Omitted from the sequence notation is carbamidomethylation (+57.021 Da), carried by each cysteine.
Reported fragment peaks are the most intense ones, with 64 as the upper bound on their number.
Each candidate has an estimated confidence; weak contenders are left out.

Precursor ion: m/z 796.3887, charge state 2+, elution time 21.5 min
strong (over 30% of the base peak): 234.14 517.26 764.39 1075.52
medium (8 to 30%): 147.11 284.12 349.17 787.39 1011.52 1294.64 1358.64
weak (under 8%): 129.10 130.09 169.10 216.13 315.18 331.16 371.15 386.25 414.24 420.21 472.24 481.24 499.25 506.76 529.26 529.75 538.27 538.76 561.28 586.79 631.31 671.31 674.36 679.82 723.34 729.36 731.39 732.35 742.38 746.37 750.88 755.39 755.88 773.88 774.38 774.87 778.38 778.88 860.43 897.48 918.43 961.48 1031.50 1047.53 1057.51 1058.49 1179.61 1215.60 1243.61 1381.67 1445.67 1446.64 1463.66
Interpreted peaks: 147.11 (y_1); 234.14 (y_2); 349.17 (y_3); 420.21 (y_4); 517.26 (y_5); 631.31 (y_6); 732.35 (y_7); 918.43 (y_9); 1031.50 (y_10); 315.18 (b_3); 414.24 (b_4); 561.28 (b_5); 674.36 (b_6); 731.39 (b_7); 860.43 (b_8); 961.48 (b_9); 481.24 (b_9²⁺); 1075.52 (b_10); 538.27 (b_10²⁺); 586.79 (b_11²⁺); 1243.61 (b_12); 1358.64 (b_13); 679.82 (b_13²⁺); 1445.67 (b_14); 723.34 (b_14²⁺); 129.10 (y_1-H2O); 130.09 (y_1-NH3); 216.13 (y_2-H2O); 331.16 (y_3-H2O); 499.25 (y_5-H2O); 897.48 (b_9-CH4SO); 472.24 (b_9-H2O²⁺); 1011.52 (b_10-CH4SO); 1057.51 (b_10-H2O); 1058.49 (b_10-NH3); 529.26 (b_10-H2O²⁺); 529.75 (b_10-NH3²⁺); 1179.61 (b_12-CH4SO); 1294.64 (b_13-CH4SO); 671.31 (b_13-NH3²⁺); 1381.67 (b_14-CH4SO); 386.25 (a_4); 1047.53 (a_10); 764.39 (parent-CH4SO²⁺); 787.39 (parent-H2O²⁺); 169.10 (internal-PA); 284.12 (internal-PAD); 371.15 (internal-PADS)
Rank 1: TGRVM[+15.9949]LGETNPADSK
Reliability: almost certain, 99%
Chemical formula: C64H110N20O25S | Calculated monoisotopic mass: 1590.7672 Da | Mass error: -2.7 ppm | Share of listed intensity explained: 90% | Bonds covered: 12 of 14 | Observed mass: 1590.763 Da | Residues whose order the peaks leave open: T1-R3

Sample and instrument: Sample: Homo sapiens. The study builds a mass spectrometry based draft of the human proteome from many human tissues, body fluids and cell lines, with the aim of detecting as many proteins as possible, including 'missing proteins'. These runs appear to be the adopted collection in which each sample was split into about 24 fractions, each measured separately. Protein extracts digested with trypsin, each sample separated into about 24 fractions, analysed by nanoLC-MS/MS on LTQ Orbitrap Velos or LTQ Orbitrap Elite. Digested with trypsin. Fragmentation = HCD.